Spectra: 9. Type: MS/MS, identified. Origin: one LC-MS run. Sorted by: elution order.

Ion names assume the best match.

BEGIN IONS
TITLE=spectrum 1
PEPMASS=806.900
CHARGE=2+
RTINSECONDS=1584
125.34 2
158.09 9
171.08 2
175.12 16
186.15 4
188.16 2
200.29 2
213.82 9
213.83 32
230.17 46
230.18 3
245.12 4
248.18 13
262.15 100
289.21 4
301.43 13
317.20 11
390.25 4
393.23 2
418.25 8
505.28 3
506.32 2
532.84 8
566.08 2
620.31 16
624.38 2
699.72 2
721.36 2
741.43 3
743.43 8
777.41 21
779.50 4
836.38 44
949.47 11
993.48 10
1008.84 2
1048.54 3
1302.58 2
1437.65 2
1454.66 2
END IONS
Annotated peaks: 175.12 y1; 262.15 y2; 777.41 y7; 993.48 y9; 317.20 b1; 418.25 b2; 505.28 b3; 620.31 b4; 721.36 b5; 836.38 b6; 949.47 b7; 1048.54 b8; 158.09 y1-NH3; 245.12 y2-NH3; 289.21 a1; 390.25 a2; 230.17 intact tag
Putative peptide: (+229.16)-STSDTDLVTSDSR
Match probability: 99%
Modified residues: a TMT 6/10/11-plex tag on the N-terminus | Share of listed intensity explained: 71% | Protein: E3 ubiquitin-protein ligase HECW1 (Hecw1, Q8K4P8) | Taxon: Mus musculus | Residues whose order the peaks leave open: T9-D11

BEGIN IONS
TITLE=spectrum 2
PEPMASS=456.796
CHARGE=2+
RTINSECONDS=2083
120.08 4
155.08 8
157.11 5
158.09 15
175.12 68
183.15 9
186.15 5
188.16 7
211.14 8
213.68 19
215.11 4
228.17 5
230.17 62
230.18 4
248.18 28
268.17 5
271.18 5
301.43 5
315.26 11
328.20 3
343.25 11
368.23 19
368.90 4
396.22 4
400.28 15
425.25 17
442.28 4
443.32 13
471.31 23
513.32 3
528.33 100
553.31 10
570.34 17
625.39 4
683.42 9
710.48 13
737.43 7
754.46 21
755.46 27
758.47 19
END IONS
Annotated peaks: 175.12 y1; 442.28 y4; 513.32 y5; 570.34 y6; 343.25 b1; 400.28 b2; 471.31 b3; 528.33 b4; 625.39 b5; 157.11 y1-H2O; 158.09 y1-NH3; 271.18 y2-NH3; 368.23 y3-NH3; 425.25 y4-NH3; 553.31 y6-NH3; 315.26 a1; 443.32 a3; 155.08 internal-GP; 183.15 internal-PL-CO; 211.14 internal-PL; 268.17 internal-GPL; 230.17 intact tag
Putative peptide: (+229.16)-LGAGPLR
Match probability: 99%
Modified residues: a TMT 6/10/11-plex tag on the N-terminus | Share of listed intensity explained: 70% | Protein: P2Y purinoceptor 12 (P2ry12, Q9CPV9) | Taxon: Mus musculus | Residues whose order the peaks leave open: none

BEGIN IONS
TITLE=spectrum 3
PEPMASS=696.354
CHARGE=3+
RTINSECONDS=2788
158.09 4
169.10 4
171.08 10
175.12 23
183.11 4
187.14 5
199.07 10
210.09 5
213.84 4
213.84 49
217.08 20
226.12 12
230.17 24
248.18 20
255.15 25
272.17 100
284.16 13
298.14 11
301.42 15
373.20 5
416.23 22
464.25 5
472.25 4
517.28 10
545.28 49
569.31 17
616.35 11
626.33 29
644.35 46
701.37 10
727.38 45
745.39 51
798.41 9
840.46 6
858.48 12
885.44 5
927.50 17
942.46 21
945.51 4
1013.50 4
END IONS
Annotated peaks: 175.12 y1; 272.17 y2; 472.25 y4; 569.31 y5; 626.33 y6; 798.41 y8; 885.44 y9; 942.46 y10; 1013.50 y11; 416.23 b2; 545.28 b3; 644.35 b4; 745.39 b5; 858.48 b6; 945.51 b7; 158.09 y1-NH3; 255.15 y2-NH3; 727.38 b5-H2O; 840.46 b6-H2O; 927.50 b7-H2O; 517.28 a3; 616.35 a4; 169.10 internal-PA; 199.07 internal-SE-H2O; 217.08 internal-SE; 226.12 internal-AGP; 298.14 internal-PAE; 230.17 intact tag
Putative peptide: (+229.16)-ADEVTLSEAGSTAGPAEPR
Match probability: 99%
Modified residues: a TMT 6/10/11-plex tag on the N-terminus | Share of listed intensity explained: 80% | Protein: Paralemmin-1 (Palm, Q9Z0P4) | Taxon: Mus musculus | Residues whose order the peaks leave open: A1-D2, T12-A13, A16-E17

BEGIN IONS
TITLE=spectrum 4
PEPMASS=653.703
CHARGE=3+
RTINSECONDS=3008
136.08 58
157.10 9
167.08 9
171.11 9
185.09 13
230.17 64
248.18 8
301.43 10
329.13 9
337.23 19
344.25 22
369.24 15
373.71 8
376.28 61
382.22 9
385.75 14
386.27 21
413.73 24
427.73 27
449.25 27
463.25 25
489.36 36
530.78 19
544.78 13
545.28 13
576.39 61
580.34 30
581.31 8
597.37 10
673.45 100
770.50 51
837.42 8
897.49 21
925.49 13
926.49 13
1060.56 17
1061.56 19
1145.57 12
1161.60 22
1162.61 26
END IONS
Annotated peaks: 376.28 y1; 489.36 y2; 576.39 y3; 673.45 y4; 337.23 y4^2; 770.50 y5; 385.75 y5^2; 386.27 b1; 597.37 b3; 427.73 b5^2; 925.49 b6; 463.25 b6^2; 544.78 b7^2; 580.34 b3-NH3; 837.42 b5-NH3; 897.49 a6; 157.10 internal-PS-CO; 167.08 internal-PS-H2O; 185.09 internal-PS; 329.13 internal-PC(+57.02)A; 136.08 imm Y; 230.17 intact tag; 545.28 b7^2 13C; 926.49 b6 13C
Putative peptide: (+229.16)-RPNPC(+57.02)AYTPPSLK(+229.16)
Match probability: 99%
Modified residues: a TMT 6/10/11-plex tag on the N-terminus, carbamidomethylation on C5 and a TMT 6/10/11-plex tag on K13 | Share of listed intensity explained: 73% | Protein: Protein phosphatase 1 regulatory subunit 1B (Ppp1r1b, Q60829) | Taxon: Mus musculus | Residues whose order the peaks leave open: P2-N3, P4-C5

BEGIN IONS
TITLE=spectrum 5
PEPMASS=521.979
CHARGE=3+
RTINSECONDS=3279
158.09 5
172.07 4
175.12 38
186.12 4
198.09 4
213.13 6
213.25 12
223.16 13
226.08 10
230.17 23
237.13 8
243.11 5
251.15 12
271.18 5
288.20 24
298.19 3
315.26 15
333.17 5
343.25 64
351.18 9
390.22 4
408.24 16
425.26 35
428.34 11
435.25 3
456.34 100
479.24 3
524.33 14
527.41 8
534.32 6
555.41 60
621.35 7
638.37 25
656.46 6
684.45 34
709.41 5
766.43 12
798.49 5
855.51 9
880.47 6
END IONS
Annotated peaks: 175.12 y1; 288.20 y2; 425.26 y3; 213.13 y3^2; 524.33 y4; 638.37 y5; 709.41 y6; 766.43 y7; 880.47 y8; 343.25 b1; 456.34 b2; 555.41 b3; 684.45 b4; 798.49 b5; 855.51 b6; 158.09 y1-NH3; 271.18 y2-NH3; 408.24 y3-NH3; 621.35 y5-NH3; 315.26 a1; 428.34 a2; 527.41 a3; 656.46 a4; 172.07 internal-NG; 223.16 internal-HI-CO; 237.13 internal-VH; 243.11 internal-NGA; 251.15 internal-HI; 351.18 internal-NVH; 230.17 intact tag
Putative peptide: (+229.16)-LLVENGANVHIR
Match probability: 99%
Modified residues: a TMT 6/10/11-plex tag on the N-terminus | Share of listed intensity explained: 92% | Protein: Transient receptor potential cation channel subfamily V member 2 (Trpv2, Q9WTR1) | Taxon: Mus musculus | Residues whose order the peaks leave open: none

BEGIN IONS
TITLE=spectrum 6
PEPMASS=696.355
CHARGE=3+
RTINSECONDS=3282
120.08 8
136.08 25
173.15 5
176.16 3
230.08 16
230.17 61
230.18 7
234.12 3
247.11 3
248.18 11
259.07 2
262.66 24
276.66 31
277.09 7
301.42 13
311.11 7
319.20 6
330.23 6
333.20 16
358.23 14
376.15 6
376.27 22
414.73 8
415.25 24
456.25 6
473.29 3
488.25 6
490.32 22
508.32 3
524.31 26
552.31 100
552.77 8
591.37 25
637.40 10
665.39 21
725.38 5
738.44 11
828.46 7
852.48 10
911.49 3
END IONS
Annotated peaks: 376.27 y1; 490.32 y2; 591.37 y3; 738.44 y4; 852.48 y5; 358.23 b1; 415.25 b2; 552.31 b3; 276.66 b3^2; 665.39 b4; 333.20 b4^2; 828.46 b5; 414.73 b5^2; 488.25 b6^2; 552.77 b7^2; 473.29 y2-NH3; 911.49 b6-CH4SO; 330.23 a1; 524.31 a3; 637.40 a4; 259.07 internal-M(+15.99)E-H2O; 277.09 internal-M(+15.99)E; 311.11 internal-YM(+15.99); 120.08 imm F; 136.08 imm Y; 230.17 intact tag
Putative peptide: (+229.16)-QGHIYM(+15.99)EMNFTNK(+229.16)
Match probability: 98%
Modified residues: a TMT 6/10/11-plex tag on the N-terminus, oxidation on M6 and a TMT 6/10/11-plex tag on K13 | Share of listed intensity explained: 81% | Protein: AP-2 complex subunit beta (Ap2b1, Q9DBG3) | Taxon: Mus musculus | Residues whose order the peaks leave open: none

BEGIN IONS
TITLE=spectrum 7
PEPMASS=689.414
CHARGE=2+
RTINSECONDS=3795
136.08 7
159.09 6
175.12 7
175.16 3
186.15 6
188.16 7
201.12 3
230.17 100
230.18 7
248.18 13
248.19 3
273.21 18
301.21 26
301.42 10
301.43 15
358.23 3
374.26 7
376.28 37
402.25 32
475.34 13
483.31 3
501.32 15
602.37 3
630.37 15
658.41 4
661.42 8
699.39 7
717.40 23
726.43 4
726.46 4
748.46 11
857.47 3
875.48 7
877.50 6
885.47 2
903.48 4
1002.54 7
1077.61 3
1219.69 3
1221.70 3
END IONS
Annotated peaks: 376.28 y1; 475.34 y2; 661.42 y3; 748.46 y4; 877.50 y5; 1077.61 y7; 301.21 b1; 402.25 b2; 501.32 b3; 630.37 b4; 717.40 b5; 903.48 b6; 1002.54 b7; 483.31 b3-H2O; 699.39 b5-H2O; 885.47 b6-H2O; 273.21 a1; 374.26 a2; 602.37 a4; 875.48 a6; 201.12 internal-TV; 159.09 imm W; 230.17 intact tag
Putative peptide: (+229.16)-ATVESWVK(+229.16)
Match probability: 99%
Modified residues: a TMT 6/10/11-plex tag on the N-terminus and a TMT 6/10/11-plex tag on K8 | Share of listed intensity explained: 78% | Protein: Phosphatidate phosphatase LPIN2 (Lpin2, Q99PI5) | Taxon: Mus musculus | Residues whose order the peaks leave open: none

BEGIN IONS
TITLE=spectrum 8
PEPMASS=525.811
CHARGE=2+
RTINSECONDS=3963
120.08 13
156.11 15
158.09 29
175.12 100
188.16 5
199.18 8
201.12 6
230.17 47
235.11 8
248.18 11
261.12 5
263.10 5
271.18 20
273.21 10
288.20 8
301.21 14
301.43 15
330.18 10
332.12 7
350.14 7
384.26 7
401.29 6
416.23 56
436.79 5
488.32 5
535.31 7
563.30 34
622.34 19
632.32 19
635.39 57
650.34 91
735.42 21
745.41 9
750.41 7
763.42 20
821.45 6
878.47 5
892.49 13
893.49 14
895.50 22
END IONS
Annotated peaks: 175.12 y1; 288.20 y2; 401.29 y3; 488.32 y4; 635.39 y5; 750.41 y6; 301.21 b1; 416.23 b2; 563.30 b3; 650.34 b4; 763.42 b5; 158.09 y1-NH3; 271.18 y2-NH3; 384.26 y3-NH3; 632.32 b4-H2O; 745.41 b5-H2O; 273.21 a1; 535.31 a3; 622.34 a4; 735.42 a5; 201.12 internal-SL; 235.11 internal-FS; 263.10 internal-DF; 332.12 internal-DFS-H2O; 350.14 internal-DFS; 120.08 imm F; 230.17 intact tag
Putative peptide: (+229.16)-ADFSLLR
Match probability: 99%
Modified residues: a TMT 6/10/11-plex tag on the N-terminus | Share of listed intensity explained: 83% | Protein: Centriolin (Cntrl, A2AL36) | Taxon: Mus musculus | Residues whose order the peaks leave open: none

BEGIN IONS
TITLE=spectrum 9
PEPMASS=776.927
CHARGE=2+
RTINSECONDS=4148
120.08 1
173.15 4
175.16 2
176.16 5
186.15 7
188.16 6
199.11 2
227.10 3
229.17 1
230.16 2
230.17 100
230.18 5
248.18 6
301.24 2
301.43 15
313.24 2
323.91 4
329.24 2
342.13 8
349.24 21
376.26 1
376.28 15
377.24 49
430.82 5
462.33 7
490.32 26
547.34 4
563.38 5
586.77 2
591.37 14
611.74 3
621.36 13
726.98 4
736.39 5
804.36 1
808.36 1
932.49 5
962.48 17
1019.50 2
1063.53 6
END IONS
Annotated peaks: 376.28 y1; 621.36 y3; 736.39 y4; 962.48 y6; 377.24 b1; 490.32 b2; 591.37 b3; 932.49 b6; 1063.53 b7; 349.24 a1; 462.33 a2; 563.38 a3; 199.11 internal-TP; 227.10 internal-PE; 342.13 internal-PED; 120.08 imm F; 230.17 intact tag
Putative peptide: (+229.16)-FITPEDMNK(+229.16)
Match probability: 99%
Modified residues: a TMT 6/10/11-plex tag on the N-terminus and a TMT 6/10/11-plex tag on K9 | Share of listed intensity explained: 78% | Protein: Heat shock 70 kDa protein 4L (Hspa4l, P48722) | Taxon: Mus musculus | Residues whose order the peaks leave open: P4-E5

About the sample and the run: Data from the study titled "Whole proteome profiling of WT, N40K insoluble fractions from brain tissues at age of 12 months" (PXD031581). The biological material was derived from Mus musculus. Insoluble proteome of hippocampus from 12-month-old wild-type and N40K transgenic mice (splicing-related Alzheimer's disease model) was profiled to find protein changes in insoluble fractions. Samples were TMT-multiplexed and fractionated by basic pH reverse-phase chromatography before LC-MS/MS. The protease here was trypsin. Run on Q Exactive HF, fragmented with HCD.